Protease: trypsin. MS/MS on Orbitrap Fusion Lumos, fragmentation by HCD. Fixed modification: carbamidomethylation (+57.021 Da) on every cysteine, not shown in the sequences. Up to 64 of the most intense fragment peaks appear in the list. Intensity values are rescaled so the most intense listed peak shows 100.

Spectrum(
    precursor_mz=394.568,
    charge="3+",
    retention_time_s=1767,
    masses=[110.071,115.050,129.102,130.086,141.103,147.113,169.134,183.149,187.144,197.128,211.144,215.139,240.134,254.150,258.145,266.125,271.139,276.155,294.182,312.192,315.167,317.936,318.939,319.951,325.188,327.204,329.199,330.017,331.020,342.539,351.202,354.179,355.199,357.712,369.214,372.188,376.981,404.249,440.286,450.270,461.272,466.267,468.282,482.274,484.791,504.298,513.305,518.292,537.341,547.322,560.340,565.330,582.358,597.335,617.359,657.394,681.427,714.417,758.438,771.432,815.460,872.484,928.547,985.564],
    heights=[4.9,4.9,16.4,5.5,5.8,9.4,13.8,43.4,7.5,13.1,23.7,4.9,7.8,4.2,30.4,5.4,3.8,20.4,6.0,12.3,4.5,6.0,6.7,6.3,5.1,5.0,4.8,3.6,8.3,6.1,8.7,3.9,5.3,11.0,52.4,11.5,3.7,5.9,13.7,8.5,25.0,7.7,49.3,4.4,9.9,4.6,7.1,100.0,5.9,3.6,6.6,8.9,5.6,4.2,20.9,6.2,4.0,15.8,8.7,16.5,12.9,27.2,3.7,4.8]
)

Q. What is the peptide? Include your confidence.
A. VPLTGPVK(gg)EK 99%

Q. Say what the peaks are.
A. y3 (518.29); int. PLTG (369.21); b5 (468.28); int. PL-CO (183.15); y2-H2O (258.15); y7 (872.48); int. PL (211.14); y4 (617.36); y2 (276.16); y6 (771.43); y1-H2O (129.10); y5 (714.42); a2 (169.13); a5 (440.29); b2 (197.13); int. PLT (312.19); int. K(gg)E (372.19); y5^2 (357.71); y1 (147.11); b6 (565.33); b5-H2O (450.27); int. PLTGP (466.27); int. LT-CO (187.14); int. PLT-H2O (294.18); a6 (537.34); y1-NH3 (130.09); int. TGPV (355.20); int. LT (215.14); y8 (985.56); int. GPV (254.15); int. K(gg)E-H2O (354.18); b6-H2O (547.32)

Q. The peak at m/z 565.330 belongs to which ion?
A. That's b6 at m/z 565.330, in other words the first 6 residues (VPLTGP), charge 1+.

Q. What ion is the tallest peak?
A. m/z 518.292 corresponds to y3, i.e. the last 3 residues (KEK), charge 1+.

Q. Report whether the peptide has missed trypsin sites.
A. No missed sites.